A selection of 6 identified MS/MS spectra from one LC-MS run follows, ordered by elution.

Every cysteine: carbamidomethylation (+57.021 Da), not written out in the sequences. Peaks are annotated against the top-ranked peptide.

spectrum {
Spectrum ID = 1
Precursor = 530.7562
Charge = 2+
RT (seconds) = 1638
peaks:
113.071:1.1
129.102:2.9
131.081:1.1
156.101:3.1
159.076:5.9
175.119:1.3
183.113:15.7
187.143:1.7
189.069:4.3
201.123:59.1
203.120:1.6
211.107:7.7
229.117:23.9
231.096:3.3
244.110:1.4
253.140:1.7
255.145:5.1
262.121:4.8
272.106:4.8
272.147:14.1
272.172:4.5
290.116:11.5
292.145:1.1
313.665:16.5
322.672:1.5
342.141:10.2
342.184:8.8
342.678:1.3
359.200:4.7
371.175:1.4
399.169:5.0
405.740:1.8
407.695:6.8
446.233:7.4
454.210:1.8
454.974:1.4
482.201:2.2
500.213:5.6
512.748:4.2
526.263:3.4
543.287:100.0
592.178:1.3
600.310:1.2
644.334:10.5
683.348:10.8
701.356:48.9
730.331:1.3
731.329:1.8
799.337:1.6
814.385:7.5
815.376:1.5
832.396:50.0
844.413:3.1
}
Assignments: 131.081 is int GT-CO, 159.076 is int GT, 175.119 is y1, 189.069 is int MG, 201.123 is a2, 211.107 is b2-H2O, 229.117 is b2, 255.145 is y2-NH3, 272.106 is int MGT-H2O, 272.147 is y5 2+, 272.172 is y2, 290.116 is int MGT, 313.665 is y6-H2O 2+, 322.672 is y6 2+, 359.200 is y3, 399.169 is b4-H2O, 407.695 is y8-H2O 2+, 446.233 is y4, 500.213 is b5-H2O, 526.263 is y5-NH3, 543.287 is y5, 644.334 is y6, 683.348 is y7-H2O, 701.356 is y7, 814.385 is y8-H2O, 815.376 is y8-NH3, 832.396 is y8
Best hit: EVMGTPSSPR
Estimated confidence: confident, 99%
Other candidates: -

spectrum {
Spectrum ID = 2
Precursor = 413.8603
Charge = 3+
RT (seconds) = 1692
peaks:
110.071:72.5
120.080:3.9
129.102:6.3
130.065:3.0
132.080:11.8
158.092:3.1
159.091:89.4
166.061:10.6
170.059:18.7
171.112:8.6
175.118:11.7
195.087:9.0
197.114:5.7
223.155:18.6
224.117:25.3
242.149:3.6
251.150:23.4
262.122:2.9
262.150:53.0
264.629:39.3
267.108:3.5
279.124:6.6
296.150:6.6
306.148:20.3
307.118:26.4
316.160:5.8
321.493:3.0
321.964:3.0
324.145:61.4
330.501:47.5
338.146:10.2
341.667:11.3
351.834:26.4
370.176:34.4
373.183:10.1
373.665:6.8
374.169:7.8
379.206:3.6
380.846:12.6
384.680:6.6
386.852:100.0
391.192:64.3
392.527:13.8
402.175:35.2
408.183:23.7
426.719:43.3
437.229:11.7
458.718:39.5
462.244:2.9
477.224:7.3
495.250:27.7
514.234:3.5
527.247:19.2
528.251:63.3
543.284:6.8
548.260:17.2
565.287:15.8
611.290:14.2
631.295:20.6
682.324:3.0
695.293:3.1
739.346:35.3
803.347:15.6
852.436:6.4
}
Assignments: 110.071 is immonium H, 158.092 is y1-NH3, 159.091 is immonium W, 171.112 is int LG, 175.118 is y1, 223.155 is int HL-CO, 242.149 is int LGA, 251.150 is int HL, 262.150 is y2, 264.629 is y4 2+, 267.108 is int HE, 296.150 is a2, 306.148 is y8 3+, 324.145 is b2, 338.146 is y5 2+, 341.667 is y6-CH4SO 2+, 351.834 is y9 3+, 370.176 is y7-CH4SO 2+, 373.183 is y3-H2O, 373.665 is y6 2+, 374.169 is y3-NH3, 379.206 is int HLGA, 391.192 is y3, 392.527 is p-CH4SO 3+, 402.175 is y7 2+, 408.183 is p-NH3 3+, 426.719 is y8-CH4SO 2+, 437.229 is b3, 458.718 is y8 2+, 495.250 is y9-CH4SO 2+, 527.247 is y9 2+, 528.251 is y4, 565.287 is b5, 611.290 is y5-CH4SO, 682.324 is y6-CH4SO, 739.346 is y7-CH4SO, 803.347 is y7, 852.436 is y8-CH4SO
Best hit: WHLGAM(ox)HESR
Estimated confidence: confident, 99%
Other candidates: -

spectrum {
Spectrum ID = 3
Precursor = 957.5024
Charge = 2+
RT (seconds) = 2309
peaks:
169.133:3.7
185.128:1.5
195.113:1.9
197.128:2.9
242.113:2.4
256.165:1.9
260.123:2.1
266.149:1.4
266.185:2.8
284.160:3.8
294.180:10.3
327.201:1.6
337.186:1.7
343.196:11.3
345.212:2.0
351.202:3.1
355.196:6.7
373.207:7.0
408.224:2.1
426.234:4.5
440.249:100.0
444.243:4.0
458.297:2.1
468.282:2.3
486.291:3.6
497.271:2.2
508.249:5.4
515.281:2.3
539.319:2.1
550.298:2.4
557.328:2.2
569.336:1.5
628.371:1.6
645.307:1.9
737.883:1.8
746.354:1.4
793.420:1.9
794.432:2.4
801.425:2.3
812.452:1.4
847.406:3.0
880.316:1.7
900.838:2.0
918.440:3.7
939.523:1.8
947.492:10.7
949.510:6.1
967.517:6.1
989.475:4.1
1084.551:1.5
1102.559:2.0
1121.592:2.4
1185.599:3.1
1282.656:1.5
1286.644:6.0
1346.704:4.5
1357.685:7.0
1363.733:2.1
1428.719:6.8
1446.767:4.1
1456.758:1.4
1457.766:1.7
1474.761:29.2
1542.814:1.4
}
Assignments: 169.133 is int PV-CO, 185.128 is int AL, 195.113 is int PP, 197.128 is int PV, 242.113 is int STA-H2O, 256.165 is int ALA, 260.123 is int STA, 284.160 is b3-H2O, 294.180 is int PPV, 327.201 is int ALAA, 343.196 is y4, 345.212 is a4, 351.202 is int PPVG, 355.196 is b4-H2O, 373.207 is b4, 440.249 is y5, 458.297 is a5, 468.282 is b5-H2O, 486.291 is b5, 508.249 is int PGPQQ, 539.319 is b6-H2O, 557.328 is b6, 628.371 is b7, 737.883 is b15 2+, 793.420 is y8, 812.452 is b9-H2O, 939.523 is a10, 947.492 is y10, 949.510 is b10-H2O, 967.517 is b10, 1084.551 is y11, 1121.592 is b12, 1185.599 is y12, 1286.644 is y13, 1346.704 is b14, 1357.685 is y14, 1428.719 is y15, 1446.767 is a15, 1456.758 is b15-H2O, 1457.766 is b15-H2O isotope, 1474.761 is b15
Best hit: LSTALAATTHPGPQQPPVGA
Estimated confidence: confident, 99%
Other candidates: -

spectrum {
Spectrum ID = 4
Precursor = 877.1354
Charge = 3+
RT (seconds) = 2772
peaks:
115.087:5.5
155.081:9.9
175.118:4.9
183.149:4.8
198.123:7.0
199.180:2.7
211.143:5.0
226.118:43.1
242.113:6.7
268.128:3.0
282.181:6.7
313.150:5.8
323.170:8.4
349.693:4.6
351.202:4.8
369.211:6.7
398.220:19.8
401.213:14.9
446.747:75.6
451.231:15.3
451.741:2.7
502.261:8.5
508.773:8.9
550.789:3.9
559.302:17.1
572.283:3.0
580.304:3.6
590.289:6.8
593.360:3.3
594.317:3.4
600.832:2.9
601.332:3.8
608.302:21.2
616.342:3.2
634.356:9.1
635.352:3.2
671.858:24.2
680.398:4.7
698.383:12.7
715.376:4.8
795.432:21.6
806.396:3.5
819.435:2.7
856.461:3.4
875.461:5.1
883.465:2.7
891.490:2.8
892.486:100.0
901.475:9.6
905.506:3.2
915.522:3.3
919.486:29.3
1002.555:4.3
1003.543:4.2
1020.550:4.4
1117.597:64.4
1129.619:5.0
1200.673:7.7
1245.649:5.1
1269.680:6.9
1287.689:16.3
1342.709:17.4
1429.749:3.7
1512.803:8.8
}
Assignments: 155.081 is int PG, 175.118 is y1, 183.149 is int LP-CO, 198.123 is int PQ-CO, 211.143 is int LP, 226.118 is int PQ, 242.113 is int SPG, 268.128 is b3-H2O, 282.181 is int PLA, 313.150 is int ASPG, 323.170 is int PQP, 349.693 is y6 2+, 369.211 is int PLAS, 398.220 is y7 2+, 401.213 is y3, 446.747 is y8 2+, 451.231 is int PGAPQ, 502.261 is y4, 550.789 is y10-NH3 2+, 559.302 is y10 2+, 580.304 is a7, 590.289 is b7-H2O, 593.360 is int PTLPLA, 601.332 is y5, 608.302 is b7, 616.342 is int PQPPPV, 671.858 is y13 2+, 698.383 is y6, 715.376 is y14 2+, 795.432 is y7, 806.396 is b9, 875.461 is y8-NH3, 891.490 is a10, 892.486 is y8, 901.475 is b10-H2O, 919.486 is b10, 1020.550 is y9, 1117.597 is y10, 1129.619 is b12, 1245.649 is y12, 1269.680 is b14-H2O, 1287.689 is b14, 1342.709 is y13, 1429.749 is y14, 1512.803 is b17
Best hit: PSTPPGAPTLPLASPGAPQPPPVTPER
Estimated confidence: confident, 99%
Other candidates: -

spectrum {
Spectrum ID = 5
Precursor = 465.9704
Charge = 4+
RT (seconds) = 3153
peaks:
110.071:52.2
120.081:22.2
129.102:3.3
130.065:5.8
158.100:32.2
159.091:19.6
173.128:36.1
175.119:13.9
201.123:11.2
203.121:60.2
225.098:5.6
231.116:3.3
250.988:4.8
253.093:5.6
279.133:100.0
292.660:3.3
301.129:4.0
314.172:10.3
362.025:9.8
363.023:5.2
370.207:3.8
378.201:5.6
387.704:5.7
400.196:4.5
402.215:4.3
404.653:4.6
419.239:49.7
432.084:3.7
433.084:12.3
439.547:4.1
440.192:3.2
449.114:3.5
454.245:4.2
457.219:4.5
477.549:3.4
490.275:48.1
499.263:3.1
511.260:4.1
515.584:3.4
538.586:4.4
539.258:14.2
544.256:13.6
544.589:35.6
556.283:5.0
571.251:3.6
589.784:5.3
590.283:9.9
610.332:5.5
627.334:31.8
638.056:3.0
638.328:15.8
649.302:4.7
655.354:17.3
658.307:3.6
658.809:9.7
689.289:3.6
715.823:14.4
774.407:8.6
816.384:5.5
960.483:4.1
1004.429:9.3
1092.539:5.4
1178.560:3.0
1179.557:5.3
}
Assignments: 110.071 is immonium H, 120.081 is immonium F, 159.091 is immonium W, 173.128 is int SL-CO, 175.119 is y1, 201.123 is int SL, 203.121 is a2, 225.098 is int HS, 231.116 is b2, 253.093 is int DH, 314.172 is y5 2+, 387.704 is y6 2+, 402.215 is y3-NH3, 419.239 is y3, 477.549 is y11 3+, 490.275 is y4, 544.256 is y13 3+, 589.784 is y9 2+, 627.334 is y5, 649.302 is y10-H2O 2+, 658.307 is y10 2+, 715.823 is y11 2+, 774.407 is y6, 960.483 is y7, 1178.560 is y9
Best hit: MVSLDHSMWFHAPFR
Estimated confidence: confident, 99%
Other candidates: -

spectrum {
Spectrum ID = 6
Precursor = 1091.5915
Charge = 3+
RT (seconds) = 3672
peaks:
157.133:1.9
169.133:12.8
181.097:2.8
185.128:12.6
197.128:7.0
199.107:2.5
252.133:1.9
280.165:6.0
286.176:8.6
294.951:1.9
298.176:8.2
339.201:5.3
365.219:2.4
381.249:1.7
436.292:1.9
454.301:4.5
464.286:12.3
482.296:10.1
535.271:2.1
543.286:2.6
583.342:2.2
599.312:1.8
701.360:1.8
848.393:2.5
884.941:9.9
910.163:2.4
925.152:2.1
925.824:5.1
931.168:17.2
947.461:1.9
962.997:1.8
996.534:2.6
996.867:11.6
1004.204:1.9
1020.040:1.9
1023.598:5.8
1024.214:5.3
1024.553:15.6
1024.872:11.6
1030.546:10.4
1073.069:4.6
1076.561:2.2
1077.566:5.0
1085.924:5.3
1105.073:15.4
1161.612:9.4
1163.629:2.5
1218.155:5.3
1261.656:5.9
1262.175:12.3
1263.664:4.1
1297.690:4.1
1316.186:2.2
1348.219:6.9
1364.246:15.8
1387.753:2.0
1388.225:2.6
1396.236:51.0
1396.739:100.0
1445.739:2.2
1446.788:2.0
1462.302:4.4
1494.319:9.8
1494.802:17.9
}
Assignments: 157.133 is a2, 185.128 is b2, 280.165 is int TPV-H2O, 286.176 is b3, 298.176 is int TPV, 365.219 is b4-H2O, 454.301 is a5, 464.286 is b5-H2O, 482.296 is b5, 543.286 is y5, 583.342 is int PTASLL, 701.360 is y7, 848.393 is y8, 884.941 is y17 2+, 947.461 is y9, 962.997 is y18 2+, 996.534 is y29 3+, 1073.069 is y21-CH4SO 2+, 1076.561 is y20 2+, 1085.924 is p-NH3 3+, 1105.073 is y21 2+, 1161.612 is y22 2+, 1218.155 is y23 2+, 1261.656 is y24 2+, 1364.246 is y27-CH4SO 2+, 1396.236 is y27 2+, 1396.739 is y27 2+ isotope
Best hit: LATPVPTASLLGNLRPPSLLQGEVM(ox)GTPSSPR
Estimated confidence: fairly confident, 90%
Other candidates: -

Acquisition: Organism: Homo sapiens. The spectra were recorded with HCD fragmentation.